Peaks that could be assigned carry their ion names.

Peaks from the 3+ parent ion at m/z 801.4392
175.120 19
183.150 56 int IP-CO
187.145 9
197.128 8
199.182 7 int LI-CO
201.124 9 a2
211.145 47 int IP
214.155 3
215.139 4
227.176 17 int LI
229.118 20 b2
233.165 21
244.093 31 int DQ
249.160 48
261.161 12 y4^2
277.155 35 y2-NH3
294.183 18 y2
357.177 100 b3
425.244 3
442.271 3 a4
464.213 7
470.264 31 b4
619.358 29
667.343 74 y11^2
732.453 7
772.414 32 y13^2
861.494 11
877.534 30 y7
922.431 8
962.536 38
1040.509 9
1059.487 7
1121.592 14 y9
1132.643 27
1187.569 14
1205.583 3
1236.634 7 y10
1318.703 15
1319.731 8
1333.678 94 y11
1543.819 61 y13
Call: LDQLIYIPLPDEDSRLNIFK, almost certain
Modified residues: none | Elemental formula: C111H176N26O33 | Error: +2.7 ppm | Intensity explained: 70% | Backbone bonds with an ion: 10 of 19 | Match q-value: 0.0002 | Order not shown by the fragments: L1-D2, I5-I7, P8-L9, E12-D13, S14-L16, N17-I18, F19-K20

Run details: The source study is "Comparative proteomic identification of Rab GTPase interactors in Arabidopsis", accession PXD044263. Organism: Arabidopsis thaliana. Sample details: strain: Col-0; material: roots; treatment: naphthyl acetic acid; dose: 5 µM; time: 3 days after treatment (17 days growth); medium: 0.3x Murashige and Skoog, 1% sucrose, liquid; extract: anti-GFP co-immunoprecipitation of crosslinked microsomes. Digestion enzyme: trypsin. The data come from Q Exactive.